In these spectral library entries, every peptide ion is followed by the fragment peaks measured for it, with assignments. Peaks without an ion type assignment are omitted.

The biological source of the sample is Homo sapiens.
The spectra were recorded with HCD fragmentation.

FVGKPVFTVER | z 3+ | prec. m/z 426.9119
<pre>
• 120.081 — 1000 = immonium F
• 169.134 — 159 = int. PV-CO
• 173.129 — 40 = int. TV-CO
• 175.119 — 174 = y1
• 186.124 — 157 = int. GK
• 197.129 — 104 = int. PV
• 201.123 — 39 = int. TV
• 219.150 — 282 = a2
• 247.145 — 43 = b2
• 287.137 — 35 = y2-NH3
• 403.231 — 69 = y3
• 424.237 — 110 = y7(2+)
• 504.279 — 163 = y4
• 651.347 — 229 = y5
• 750.416 — 55 = y6
• 847.468 — 382 = y7
</pre>
Match probability: 0.99